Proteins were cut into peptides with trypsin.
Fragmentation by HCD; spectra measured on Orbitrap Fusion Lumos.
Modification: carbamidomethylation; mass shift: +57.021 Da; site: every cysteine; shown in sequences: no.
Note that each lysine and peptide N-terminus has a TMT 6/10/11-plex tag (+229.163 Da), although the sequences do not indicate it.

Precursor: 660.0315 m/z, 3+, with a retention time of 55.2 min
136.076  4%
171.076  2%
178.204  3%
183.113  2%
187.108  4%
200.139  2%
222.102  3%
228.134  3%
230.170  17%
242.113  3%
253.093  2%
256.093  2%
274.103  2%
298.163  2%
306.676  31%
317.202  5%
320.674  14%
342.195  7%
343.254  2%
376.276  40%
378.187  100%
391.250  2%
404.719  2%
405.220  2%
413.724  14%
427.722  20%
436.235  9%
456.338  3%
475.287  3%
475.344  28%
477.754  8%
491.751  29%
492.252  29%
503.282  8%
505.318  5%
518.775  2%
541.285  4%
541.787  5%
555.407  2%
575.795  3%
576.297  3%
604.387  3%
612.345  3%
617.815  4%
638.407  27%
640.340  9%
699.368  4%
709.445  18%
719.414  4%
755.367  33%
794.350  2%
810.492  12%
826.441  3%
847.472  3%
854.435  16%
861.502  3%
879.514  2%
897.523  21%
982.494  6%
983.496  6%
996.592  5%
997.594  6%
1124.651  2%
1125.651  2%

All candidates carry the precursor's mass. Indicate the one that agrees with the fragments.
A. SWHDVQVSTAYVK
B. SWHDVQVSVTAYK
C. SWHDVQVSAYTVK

A: SWHDVQVSTAYVK. Matched b and y ions per candidate: 19 for A, 16 for B and 17 for C.

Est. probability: 99%
Identified fragments:
- 136.076: imm(Y)
- 187.108: int VS
- 200.139: int VQ-CO
- 228.134: int VQ
- 230.170: cleaved tag
- 253.093: int HD
- 317.202: b1
- 320.674: b3++
- 376.276: y1
- 378.187: b4++
- 427.722: b5++
- 475.287: a2
- 475.344: y2
- 491.751: b6++
- 492.252: b6++ M+1
- 503.282: b2
- 541.285: b7++
- 541.787: b7++ M+1
- 575.795: b8-H2O++
- 576.297: b8-H2O++ M+1
- 612.345: a3
- 638.407: y3
- 640.340: b3
- 709.445: y4
- 755.367: b4
- 810.492: y5
- 826.441: a5
- 854.435: b5
- 879.514: y6-H2O
- 897.523: y6
- 982.494: b6
- 983.496: b6 M+1
- 996.592: y7
- 997.594: y7 M+1
- 1124.651: y8
- 1125.651: y8 M+1